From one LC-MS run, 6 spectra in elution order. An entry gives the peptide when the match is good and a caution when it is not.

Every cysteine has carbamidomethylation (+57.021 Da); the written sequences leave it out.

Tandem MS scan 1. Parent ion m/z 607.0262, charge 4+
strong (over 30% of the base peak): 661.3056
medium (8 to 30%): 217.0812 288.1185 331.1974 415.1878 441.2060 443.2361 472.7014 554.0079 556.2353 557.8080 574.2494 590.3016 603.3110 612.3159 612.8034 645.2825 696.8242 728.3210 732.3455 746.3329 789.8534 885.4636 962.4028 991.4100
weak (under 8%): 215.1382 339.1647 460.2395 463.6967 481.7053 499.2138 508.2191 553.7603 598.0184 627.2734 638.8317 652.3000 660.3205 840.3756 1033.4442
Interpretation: KEGDGSATTDAAPATS[Phospho]PKAEEPSK
P(correct): 75%
Close rivals: KEGDGSATTDAAPAT[Phospho]SPKAEEPSK (10%)
Localization is not certain.
Matched peaks for the leading candidate: [(217.0812, "int TD"), (288.1185, "int TDA"), (331.1974, "y3"), (415.1878, "b9-H2O++"), (441.2060, "y12+++"), (443.2361, "y8++"), (460.2395, "y4"), (472.7014, "b10-H2O++"), (481.7053, "b10++"), (508.2191, "b11-H2O++"), (556.2353, "b6-H2O"), (574.2494, "b6"), (612.3159, "y12-H3PO4++"), (627.2734, "b7-H2O"), (645.2825, "b7"), (652.3000, "y12-H2O++"), (660.3205, "y6"), (661.3056, "y12++"), (696.8242, "y13++"), (728.3210, "b8-H2O"), (732.3455, "y14++"), (746.3329, "b8"), (789.8534, "y15++"), (840.3756, "y16++"), (885.4636, "y8"), (962.4028, "b10"), (1033.4442, "b11")]

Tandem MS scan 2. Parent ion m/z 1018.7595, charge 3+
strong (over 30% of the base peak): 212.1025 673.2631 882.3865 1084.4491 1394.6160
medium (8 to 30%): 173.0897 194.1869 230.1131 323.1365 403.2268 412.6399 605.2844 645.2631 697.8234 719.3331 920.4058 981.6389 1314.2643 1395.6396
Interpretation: QET[Phospho]PDHPKEGASSSEPNVSDYNSDNAAK
P(correct): 25%
Close rivals: QETPDHPKEGASS[Phospho]SEPNVSDYNSDNAAK (10%); QETPDHPKEGAS[Phospho]SSEPNVSDYNSDNAAK (10%); QETPDHPKEGASSS[Phospho]EPNVSDYNSDNAAK (10%)
Localization is not certain.
Matched peaks for the leading candidate: [(212.1025, "int PN"), (230.1131, "a2"), (403.2268, "y4"), (605.2844, "y6"), (697.8234, "y13++"), (719.3331, "y7"), (882.3865, "y8"), (1084.4491, "y10"), (1394.6160, "y13")]

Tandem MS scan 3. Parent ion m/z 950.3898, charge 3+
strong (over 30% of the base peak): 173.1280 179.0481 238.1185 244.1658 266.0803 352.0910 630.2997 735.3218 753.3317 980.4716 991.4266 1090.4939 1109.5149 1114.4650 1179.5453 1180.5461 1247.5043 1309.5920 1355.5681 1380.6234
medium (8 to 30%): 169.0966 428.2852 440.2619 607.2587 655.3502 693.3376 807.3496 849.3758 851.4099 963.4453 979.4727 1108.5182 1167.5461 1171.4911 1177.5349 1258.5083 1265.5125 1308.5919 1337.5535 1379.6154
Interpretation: S[Phospho]RTLSQSSESGT[Phospho]LPSGPPGHTMEVSC
P(correct): 10%
Close rivals: S[Phospho]RTLSQSSES[Phospho]GTLPSGPPGHTMEVSC (10%); SRT[Phospho]LSQSSESGT[Phospho]LPSGPPGHTMEVSC (10%); S[Phospho]RTLSQSS[Phospho]ESGTLPSGPPGHTMEVSC (10%)
Localization is not certain.
Matched peaks for the leading candidate: [(179.0481, "y1"), (266.0803, "y2"), (440.2619, "b4-H3PO4"), (607.2587, "b5-H2O"), (655.3502, "b6-H3PO4"), (735.3218, "b6-H2O"), (753.3317, "b6"), (1114.4650, "y10"), (1171.4911, "y11"), (1258.5083, "y12"), (1337.5535, "y13-H2O"), (1355.5681, "y13")]

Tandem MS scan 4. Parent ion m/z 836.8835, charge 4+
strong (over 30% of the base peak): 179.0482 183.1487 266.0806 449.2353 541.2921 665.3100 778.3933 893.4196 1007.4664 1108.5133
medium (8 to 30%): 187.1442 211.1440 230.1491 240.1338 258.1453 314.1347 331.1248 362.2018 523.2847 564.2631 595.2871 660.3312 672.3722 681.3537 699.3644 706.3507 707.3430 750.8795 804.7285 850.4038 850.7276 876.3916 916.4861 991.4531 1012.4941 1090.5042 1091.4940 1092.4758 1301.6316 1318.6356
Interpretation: ETTKVGT[Phospho]PTDIHS[Phospho]EKELPITNDITDSSQK
P(correct): 45%
Close rivals: ET[Phospho]TKVGTPTDIHS[Phospho]EKELPITNDITDSSQK (15%); ETT[Phospho]KVGTPTDIHS[Phospho]EKELPITNDITDSSQK (10%); ETTKVGTPT[Phospho]DIHS[Phospho]EKELPITNDITDSSQK (5%)
Localization is not certain.
Matched peaks for the leading candidate: [(183.1487, "int LP-CO"), (211.1440, "int LP"), (230.1491, "int TK"), (258.1453, "y2-NH3"), (314.1347, "b3-H2O"), (331.1248, "int TND"), (362.2018, "y3"), (449.2353, "y4"), (541.2921, "b5-H2O"), (564.2631, "y5"), (665.3100, "y6"), (699.3644, "b7-H3PO4"), (778.3933, "y7"), (876.3916, "b8-H2O"), (893.4196, "y8"), (1007.4664, "y9"), (1012.4941, "b10-H3PO4"), (1090.5042, "y10-H2O"), (1091.4940, "y10-NH3"), (1108.5133, "y10"), (1301.6316, "y12-NH3"), (1318.6356, "y12")]

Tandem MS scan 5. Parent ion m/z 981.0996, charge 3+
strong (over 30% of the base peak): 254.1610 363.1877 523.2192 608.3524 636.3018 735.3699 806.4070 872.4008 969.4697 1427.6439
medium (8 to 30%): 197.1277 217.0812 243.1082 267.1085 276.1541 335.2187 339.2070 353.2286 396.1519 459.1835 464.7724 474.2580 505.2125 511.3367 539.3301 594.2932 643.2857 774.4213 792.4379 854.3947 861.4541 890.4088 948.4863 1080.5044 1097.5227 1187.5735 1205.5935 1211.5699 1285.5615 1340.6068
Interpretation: RPVSVS[Phospho]PSSS[Phospho]QEISENQYAVICSEK
P(correct): 50%
Close rivals: RPVSVS[Phospho]PSS[Phospho]SQEISENQYAVICSEK (40%)
Localization is not certain.
Matched peaks for the leading candidate: [(197.1277, "int PV"), (217.0812, "int SE"), (243.1082, "int NQ"), (254.1610, "b2"), (276.1541, "y2"), (335.2187, "b3-H2O"), (353.2286, "b3"), (363.1877, "y3"), (459.1835, "int SENQ"), (511.3367, "a5"), (523.2192, "y4"), (539.3301, "b5"), (608.3524, "b6-H3PO4"), (636.3018, "y5"), (735.3699, "y6"), (792.4379, "b8-H3PO4"), (806.4070, "y7"), (872.4008, "b8-H2O"), (890.4088, "b8"), (969.4697, "y8"), (1080.5044, "y9-NH3"), (1097.5227, "y9"), (1211.5699, "y10"), (1340.6068, "y11"), (1427.6439, "y12")]

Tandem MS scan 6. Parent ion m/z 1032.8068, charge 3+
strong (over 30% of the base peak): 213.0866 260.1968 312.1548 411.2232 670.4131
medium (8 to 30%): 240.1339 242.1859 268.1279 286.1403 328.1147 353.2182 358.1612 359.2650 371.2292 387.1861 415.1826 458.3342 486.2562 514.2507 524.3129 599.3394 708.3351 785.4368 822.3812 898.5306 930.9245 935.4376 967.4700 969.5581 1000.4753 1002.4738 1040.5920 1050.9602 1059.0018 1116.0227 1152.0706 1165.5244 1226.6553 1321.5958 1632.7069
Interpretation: IKEEVLS[Phospho]ES[Phospho]ETEAHQDAAALDPDVVIK
P(correct): 40%
Close rivals: IKEEVLS[Phospho]ESET[Phospho]EAHQDAAALDPDVVIK (25%); IKEEVLSES[Phospho]ET[Phospho]EAHQDAAALDPDVVIK (20%)
Localization is not certain.
Matched peaks for the leading candidate: [(213.0866, "int DP"), (242.1859, "b2"), (260.1968, "y2"), (312.1548, "int PDV"), (328.1147, "int DPD"), (353.2182, "b3-H2O"), (358.1612, "int EEV"), (359.2650, "y3"), (371.2292, "b3"), (387.1861, "int KEE"), (411.2232, "int PDVV"), (458.3342, "y4"), (486.2562, "int KEEV"), (599.3394, "b5"), (670.4131, "y6"), (785.4368, "y7"), (898.5306, "y8"), (969.5581, "y9"), (1040.5920, "y10"), (1050.9602, "b19-H3PO4++"), (1226.6553, "y12")]

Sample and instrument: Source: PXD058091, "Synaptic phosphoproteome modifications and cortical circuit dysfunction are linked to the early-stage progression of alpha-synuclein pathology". The biological source of the sample is Mus musculus. Experimental condition: strain: C57; material: sensorimotor cortex homogenate; treatment: alpha-synuclein preformed fibrils; time: 3 months post-injection; extract: phosphopeptide enrichment (PolyMAC). The digesting enzyme was trypsin. How were the spectra acquired? On Orbitrap Fusion Lumos, using HCD.